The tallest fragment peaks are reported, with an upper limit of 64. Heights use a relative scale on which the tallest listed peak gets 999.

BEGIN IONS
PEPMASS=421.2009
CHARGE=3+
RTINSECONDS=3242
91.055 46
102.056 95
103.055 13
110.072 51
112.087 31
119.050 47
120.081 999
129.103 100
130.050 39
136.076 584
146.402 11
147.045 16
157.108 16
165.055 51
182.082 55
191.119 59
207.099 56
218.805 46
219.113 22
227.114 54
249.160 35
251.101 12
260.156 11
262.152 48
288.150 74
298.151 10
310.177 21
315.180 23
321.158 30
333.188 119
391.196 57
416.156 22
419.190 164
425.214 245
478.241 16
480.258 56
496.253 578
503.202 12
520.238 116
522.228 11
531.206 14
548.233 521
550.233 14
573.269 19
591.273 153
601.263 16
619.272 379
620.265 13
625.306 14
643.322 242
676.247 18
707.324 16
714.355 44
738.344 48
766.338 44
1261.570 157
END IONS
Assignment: RMMEAFASRY - confident
Modifications: none | Calculated monoisotopic mass: 1260.5743 Da | Error: +5.2 ppm | Backbone bonds with an ion: 7 of 9 | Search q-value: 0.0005 | Species: Homo sapiens
Labelled peaks: 102.056 -> imm(E), 112.087 -> imm(R-NH3), 120.081 -> imm(F), 136.076 -> imm(Y), 182.082 -> y1, 191.119 -> internal-AF-CO, 219.113 -> internal-AF, 260.156 -> a2, 288.150 -> b2, 315.180 -> internal-ASR, 321.158 -> y2-NH3, 391.196 -> a3, 419.190 -> b3, 425.214 -> y3, 478.241 -> y4-H2O, 496.253 -> y4, 520.238 -> a4, 531.206 -> b4-NH3, 548.233 -> b4, 591.273 -> a5, 601.263 -> b5-H2O, 619.272 -> b5, 625.306 -> y5-H2O, 643.322 -> y5, 714.355 -> y6, 738.344 -> a6, 766.338 -> b6

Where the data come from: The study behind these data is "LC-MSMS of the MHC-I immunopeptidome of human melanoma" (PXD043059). The sample originates from Homo sapiens. Sample conditions: extract: MHC class I immunoprecipitated peptides. Was there a digestion step? No, the peptides were measured without protease treatment. Mass spectrometer used: orbitrap.